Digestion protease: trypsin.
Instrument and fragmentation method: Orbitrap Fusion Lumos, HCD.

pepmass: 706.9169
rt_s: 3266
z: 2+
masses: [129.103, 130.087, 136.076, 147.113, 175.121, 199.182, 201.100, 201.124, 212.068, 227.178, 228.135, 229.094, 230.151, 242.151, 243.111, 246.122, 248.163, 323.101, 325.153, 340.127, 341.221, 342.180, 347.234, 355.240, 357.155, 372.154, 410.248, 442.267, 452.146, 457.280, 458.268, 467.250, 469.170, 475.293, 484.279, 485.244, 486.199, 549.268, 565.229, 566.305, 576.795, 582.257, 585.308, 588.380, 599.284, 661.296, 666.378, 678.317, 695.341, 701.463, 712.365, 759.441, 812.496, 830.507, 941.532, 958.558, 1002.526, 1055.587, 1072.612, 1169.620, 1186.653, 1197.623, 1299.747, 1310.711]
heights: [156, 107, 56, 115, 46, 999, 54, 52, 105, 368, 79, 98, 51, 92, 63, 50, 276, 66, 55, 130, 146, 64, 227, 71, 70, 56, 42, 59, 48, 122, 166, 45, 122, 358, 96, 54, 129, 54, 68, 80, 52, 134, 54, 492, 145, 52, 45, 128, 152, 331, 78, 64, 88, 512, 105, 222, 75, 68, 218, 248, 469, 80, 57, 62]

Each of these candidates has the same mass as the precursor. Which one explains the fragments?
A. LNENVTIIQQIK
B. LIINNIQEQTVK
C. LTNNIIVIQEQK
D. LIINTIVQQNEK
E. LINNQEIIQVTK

E
Matches among the b and y ions: 3 for A, 6 for B, 2 for C, 4 for D and 14 for E.

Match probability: 99%
Peaks accounted for: 129.103 y1-H2O; 130.087 y1-NH3; 147.113 y1; 199.182 a2; 201.100 internal-NN-CO; 201.124 internal-VT; 227.178 b2; 228.135 internal-IN; 229.094 internal-NN; 230.151 y2-H2O; 242.151 internal-IQ; 243.111 internal-NQ; 248.163 y2; 341.221 b3; 342.180 internal-INN; 347.234 y3; 355.240 internal-IIQ; 357.155 internal-NNQ; 372.154 internal-NQE; 442.267 internal-IQVT; 457.280 y4-H2O; 458.268 y4-NH3; 475.293 y4; 484.279 internal-QEII; 485.244 internal-NQEI; 486.199 internal-NNQE; 566.305 b5-NH3; 585.308 y10-NH3(2+); 588.380 y5; 695.341 b6-NH3; 701.463 y6; 712.365 b6; 812.496 y7-H2O; 830.507 y7; 941.532 y8-NH3; 958.558 y8; 1055.587 y9-NH3; 1072.612 y9; 1169.620 y10-NH3; 1186.653 y10; 1299.747 y11